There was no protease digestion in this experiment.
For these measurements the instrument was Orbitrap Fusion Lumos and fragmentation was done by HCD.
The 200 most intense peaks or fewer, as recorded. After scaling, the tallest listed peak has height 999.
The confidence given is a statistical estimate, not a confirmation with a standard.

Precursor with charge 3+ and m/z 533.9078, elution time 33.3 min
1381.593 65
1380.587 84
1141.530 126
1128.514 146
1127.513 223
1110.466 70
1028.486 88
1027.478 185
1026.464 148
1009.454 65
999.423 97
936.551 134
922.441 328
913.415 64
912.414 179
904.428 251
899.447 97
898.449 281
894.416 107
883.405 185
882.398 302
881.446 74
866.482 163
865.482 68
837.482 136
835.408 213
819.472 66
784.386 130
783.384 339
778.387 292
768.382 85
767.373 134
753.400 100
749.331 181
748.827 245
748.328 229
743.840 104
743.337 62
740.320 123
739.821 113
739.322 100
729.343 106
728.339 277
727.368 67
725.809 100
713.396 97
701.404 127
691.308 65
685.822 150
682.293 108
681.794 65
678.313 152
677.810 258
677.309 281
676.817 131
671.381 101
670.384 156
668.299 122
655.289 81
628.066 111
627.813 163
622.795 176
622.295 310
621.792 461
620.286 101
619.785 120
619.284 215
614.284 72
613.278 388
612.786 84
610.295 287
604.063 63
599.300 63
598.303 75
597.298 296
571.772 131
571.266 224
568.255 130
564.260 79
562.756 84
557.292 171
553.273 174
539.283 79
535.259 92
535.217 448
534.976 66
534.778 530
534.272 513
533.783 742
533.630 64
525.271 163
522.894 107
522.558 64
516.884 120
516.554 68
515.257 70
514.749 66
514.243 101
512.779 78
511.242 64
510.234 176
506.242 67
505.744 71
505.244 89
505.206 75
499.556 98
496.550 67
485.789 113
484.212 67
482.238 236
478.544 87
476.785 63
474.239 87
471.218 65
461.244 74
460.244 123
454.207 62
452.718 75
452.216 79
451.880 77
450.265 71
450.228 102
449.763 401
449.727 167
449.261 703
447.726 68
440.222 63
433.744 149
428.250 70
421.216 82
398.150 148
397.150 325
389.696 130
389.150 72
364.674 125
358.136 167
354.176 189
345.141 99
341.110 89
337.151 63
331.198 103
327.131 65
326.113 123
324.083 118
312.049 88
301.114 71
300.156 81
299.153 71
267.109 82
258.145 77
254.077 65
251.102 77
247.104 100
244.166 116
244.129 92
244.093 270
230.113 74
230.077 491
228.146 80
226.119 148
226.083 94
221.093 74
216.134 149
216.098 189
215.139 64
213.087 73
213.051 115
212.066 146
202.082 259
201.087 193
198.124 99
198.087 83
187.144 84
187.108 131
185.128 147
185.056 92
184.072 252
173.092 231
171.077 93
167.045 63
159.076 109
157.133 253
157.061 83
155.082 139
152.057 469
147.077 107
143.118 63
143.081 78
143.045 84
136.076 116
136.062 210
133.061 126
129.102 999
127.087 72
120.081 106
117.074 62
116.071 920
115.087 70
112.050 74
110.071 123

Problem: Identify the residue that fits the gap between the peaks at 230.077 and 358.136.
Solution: They sit 128.059 apart, and that matches glutamine (Q) (residue mass 128.059).

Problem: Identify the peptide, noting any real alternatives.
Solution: NDQTNEGIMHESKP (confidence 99%)

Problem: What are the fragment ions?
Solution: 110.071 = imm(H), 116.071 = y1, 117.074 = y1 M+1, 202.082 = a2, 212.066 = b2-H2O, 213.051 = b2-NH3, 230.077 = b2, 244.166 = y2, 299.153 = y5(2+), 300.156 = EGI internal, 301.114 = NEG internal, 327.131 = DQT-H2O internal, 331.198 = y3, 341.110 = b3-NH3, 345.141 = DQT internal, 358.136 = b3, 364.674 = y6(2+), 398.150 = MHE internal, 421.216 = y7(2+), 449.727 = y8(2+), 450.228 = y8(2+) M+1, 460.244 = y4, 461.244 = y4 M+1, 482.238 = HESK internal, 505.244 = y9-H2O(2+), 505.744 = y9-H2O(2+) M+1, 506.242 = y9-H2O(2+) M+2, 514.243 = y9(2+), 514.749 = y9(2+) M+1, 562.756 = y10-NH3(2+), 571.266 = y10(2+), 571.772 = y10(2+) M+1, 597.298 = y5, 598.303 = y5 M+1, 612.786 = y11-H2O(2+), 613.278 = y11-NH3(2+), 621.792 = y11(2+), 622.295 = y11(2+) M+1, 622.795 = y11(2+) M+2, 676.817 = y12-H2O(2+), 677.309 = y12-NH3(2+), 677.810 = y12-NH3(2+) M+1, 678.313 = y12-NH3(2+) M+2, 685.822 = y12(2+), 728.339 = y6, 729.343 = y6 M+1, 743.337 = y13(2+), 743.840 = y13(2+) M+1, 898.449 = y8, 899.447 = y8 M+1, 1141.530 = y10

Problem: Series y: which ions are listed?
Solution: y1, y2, y3, y4, y5, y6, y7, y8, y9, y10, y11, y12 and y13.

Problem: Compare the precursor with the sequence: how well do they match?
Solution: Against the calculated m/z of 533.9071, the error is +1.3 ppm.

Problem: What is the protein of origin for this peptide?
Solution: Carbamoyl-phosphate synthase [ammonia], mitochondrial (CPS1, P31327), residues 357 to 370.

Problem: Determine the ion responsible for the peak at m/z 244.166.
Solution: The ion observed at m/z 244.166 is y2. It represents the last 2 residues (KP), charge 1+.